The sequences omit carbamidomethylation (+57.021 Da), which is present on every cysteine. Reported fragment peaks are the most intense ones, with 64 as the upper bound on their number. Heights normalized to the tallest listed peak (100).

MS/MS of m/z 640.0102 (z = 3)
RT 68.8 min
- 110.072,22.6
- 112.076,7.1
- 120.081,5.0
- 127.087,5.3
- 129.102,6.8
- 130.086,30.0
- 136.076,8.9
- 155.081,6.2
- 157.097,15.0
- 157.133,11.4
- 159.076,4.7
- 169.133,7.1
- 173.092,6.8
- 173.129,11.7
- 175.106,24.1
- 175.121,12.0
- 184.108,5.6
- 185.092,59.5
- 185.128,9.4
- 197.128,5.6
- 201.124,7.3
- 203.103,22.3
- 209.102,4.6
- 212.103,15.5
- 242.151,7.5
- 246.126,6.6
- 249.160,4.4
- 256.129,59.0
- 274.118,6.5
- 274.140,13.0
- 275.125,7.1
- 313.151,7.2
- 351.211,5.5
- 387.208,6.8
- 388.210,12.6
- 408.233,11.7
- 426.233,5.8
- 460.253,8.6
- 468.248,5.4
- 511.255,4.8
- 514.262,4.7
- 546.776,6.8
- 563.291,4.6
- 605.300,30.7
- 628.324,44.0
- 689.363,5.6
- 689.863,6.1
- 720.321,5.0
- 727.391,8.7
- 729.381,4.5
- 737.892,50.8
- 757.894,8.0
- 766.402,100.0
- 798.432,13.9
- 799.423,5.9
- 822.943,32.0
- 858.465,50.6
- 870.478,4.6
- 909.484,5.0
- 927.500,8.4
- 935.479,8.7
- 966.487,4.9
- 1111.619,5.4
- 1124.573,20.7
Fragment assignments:
| m/z | ion |
|---|---|
| 175.121 | y1 +R |
| 605.300 | y5 |
| 720.321 | y6 +D |
| 514.262 | y9 2+ +PPL |
| 1124.573 | y10 +P |
| 689.363 | y12 2+ +PR |
| 737.892 | y13 2+ +P |
| 766.402 | y14 2+ +G |
| 822.943 | y15 2+ +L |
| 858.465 | y16 2+ +A |
| 203.103 | b2 +TT |
| 274.140 | b3 +A |
| 729.381 | y13-NH3 2+ |
| 757.894 | y14-NH3 2+ |
| 185.092 | b2-H2O |
| 256.129 | b3-H2O |
| 426.233 | b5-H2O |
| 175.106 | a2 |
| 127.087 | GP-CO internal |
| 155.081 | GP internal |
| 157.133 | AL-CO internal |
| 173.092 | TA internal |
| 185.128 | AL internal |
| 242.151 | ALG internal |
| 351.211 | PPR internal |
| 408.233 | GPPR internal |
| 689.863 | y12 2+ 13C |
Peptide call: TTALGPPRPPPLDSQTNR
ID confidence: high, 99%
Next best: none found
Mods: none
Chemical formula: C82H136N26O27
Monoisotopic mass: 1917.0068 Da
Cleavages seen: 10 of 17
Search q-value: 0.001
Observed mass: 1917.009 Da
Stretches of unproven order: P7-R8, P10-L12, S14-N17

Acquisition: Sample source (organism): Chlamydomonas reinhardtii. Experimental condition: strain: 21gr (CC-1690, mt+); genotype: wild type; material: cilia. Digested with trypsin. The mass spectrometer used was Q Exactive HF, with HCD as the fragmentation method.